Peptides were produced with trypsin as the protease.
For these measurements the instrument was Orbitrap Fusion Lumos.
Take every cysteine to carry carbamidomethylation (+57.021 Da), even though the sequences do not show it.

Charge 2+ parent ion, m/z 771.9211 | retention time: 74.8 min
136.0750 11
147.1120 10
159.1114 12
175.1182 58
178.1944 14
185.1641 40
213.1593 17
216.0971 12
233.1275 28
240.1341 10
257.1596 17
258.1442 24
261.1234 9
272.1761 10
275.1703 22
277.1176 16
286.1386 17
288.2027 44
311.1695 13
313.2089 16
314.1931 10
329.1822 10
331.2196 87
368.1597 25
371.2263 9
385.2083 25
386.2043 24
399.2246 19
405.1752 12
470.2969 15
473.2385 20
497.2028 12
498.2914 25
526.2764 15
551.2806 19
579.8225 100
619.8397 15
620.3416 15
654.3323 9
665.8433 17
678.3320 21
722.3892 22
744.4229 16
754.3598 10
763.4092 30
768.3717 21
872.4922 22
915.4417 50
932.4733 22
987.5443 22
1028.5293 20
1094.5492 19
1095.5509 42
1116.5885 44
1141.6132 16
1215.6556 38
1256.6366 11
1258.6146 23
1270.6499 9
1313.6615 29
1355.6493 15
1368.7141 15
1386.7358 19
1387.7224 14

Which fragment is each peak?
175.1182 [y1], 331.2196 [y2], 932.4733 [y7], 579.8225 [y9²⁺], 665.8433 [y11²⁺], 722.3892 [y12²⁺], 213.1593 [b2], 385.2083 [b4], 498.2914 [b5], 872.4922 [b8], 1368.7141 [b12], 313.2089 [y2-H2O], 314.1931 [y2-NH3], 526.2764 [y4-NH3], 654.3323 [y5-NH3], 768.3717 [y6-NH3], 915.4417 [y7-NH3], 1028.5293 [y8-NH3], 1141.6132 [y9-NH3], 1256.6366 [y10-NH3], 1313.6615 [y11-NH3], 185.1641 [a2], 470.2969 [a5], 763.4092 [precursor-NH3²⁺], 286.1386 [internal-LGD], 399.2246 [internal-LGDL]

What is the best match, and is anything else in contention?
{"VLGDLIFNQPDRR": "firm, 99%"}

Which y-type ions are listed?
y1, y2, y7, y9, y11 and y12.

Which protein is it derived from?
Dephospho-CoA kinase domain-containing protein (DCAKD, Q8WVC6), residues 68 to 80.

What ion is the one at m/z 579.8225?
The peak at m/z 579.8225 is y9²⁺: the last 9 residues (LIFNQPDRR), charge 2+.

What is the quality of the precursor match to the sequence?
-2.4 ppm, based on a calculated m/z of 771.9230.